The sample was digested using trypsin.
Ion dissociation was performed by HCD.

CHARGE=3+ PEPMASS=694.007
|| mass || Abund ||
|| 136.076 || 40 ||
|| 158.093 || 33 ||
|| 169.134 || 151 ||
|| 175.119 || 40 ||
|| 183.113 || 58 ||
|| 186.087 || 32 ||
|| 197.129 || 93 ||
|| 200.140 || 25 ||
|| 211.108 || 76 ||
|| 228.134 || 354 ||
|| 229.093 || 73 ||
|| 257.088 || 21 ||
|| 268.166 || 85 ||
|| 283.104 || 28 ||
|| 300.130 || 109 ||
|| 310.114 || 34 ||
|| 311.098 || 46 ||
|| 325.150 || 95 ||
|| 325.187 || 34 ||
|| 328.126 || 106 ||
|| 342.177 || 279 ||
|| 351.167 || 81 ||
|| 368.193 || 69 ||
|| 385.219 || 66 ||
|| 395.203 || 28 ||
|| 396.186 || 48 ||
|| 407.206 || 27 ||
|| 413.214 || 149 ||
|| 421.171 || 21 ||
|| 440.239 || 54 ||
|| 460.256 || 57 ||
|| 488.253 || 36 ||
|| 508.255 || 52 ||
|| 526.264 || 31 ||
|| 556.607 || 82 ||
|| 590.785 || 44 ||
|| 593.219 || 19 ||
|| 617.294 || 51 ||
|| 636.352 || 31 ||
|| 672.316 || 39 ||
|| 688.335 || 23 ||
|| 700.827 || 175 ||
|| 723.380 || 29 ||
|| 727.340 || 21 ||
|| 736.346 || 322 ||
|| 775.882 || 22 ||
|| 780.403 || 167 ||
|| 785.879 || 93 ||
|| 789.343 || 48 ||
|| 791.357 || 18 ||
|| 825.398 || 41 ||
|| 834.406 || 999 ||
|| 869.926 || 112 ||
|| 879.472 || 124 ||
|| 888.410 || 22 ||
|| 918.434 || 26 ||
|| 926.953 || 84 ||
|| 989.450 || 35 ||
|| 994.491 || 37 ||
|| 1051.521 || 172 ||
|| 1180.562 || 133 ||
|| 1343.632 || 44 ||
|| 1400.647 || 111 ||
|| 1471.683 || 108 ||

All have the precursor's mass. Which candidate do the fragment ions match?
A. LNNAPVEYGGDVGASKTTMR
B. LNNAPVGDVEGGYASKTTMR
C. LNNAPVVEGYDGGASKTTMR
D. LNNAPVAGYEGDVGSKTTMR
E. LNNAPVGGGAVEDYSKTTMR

D.

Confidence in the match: very high, 99%
Peaks accounted for:
834.406,y16++
228.134,b2
736.346,y14++
342.177,b3
700.827,y13++
1051.521,y10
780.403,y7
169.134,int PV-CO
413.214,b4
1180.562,y11
879.472,y8
869.926,y17++
1400.647,y13
300.130,int NNA
1471.683,y14
325.150,b3-NH3
785.879,y15++
197.129,int PV
268.166,int APV
926.953,y18++
211.108,b2-NH3
229.093,int NN
385.219,a4
440.239,y8++
508.255,y4
617.294,int PVAGYE
396.186,b4-NH3
1343.632,y12
590.785,y11++
825.398,y16-H2O++
175.119,y1
136.076,imm Y
672.316,y12++
994.491,y9
488.253,int PVAGY
325.187,int PVAG
158.093,y1-NH3
186.087,int NA
636.352,y5
526.264,y10++
723.380,y6
395.203,b4-H2O
407.206,y3
918.434,y18-NH3++
200.140,a2
688.335,precursor-NH3+++
727.340,y14-H2O++
421.171,int AGYE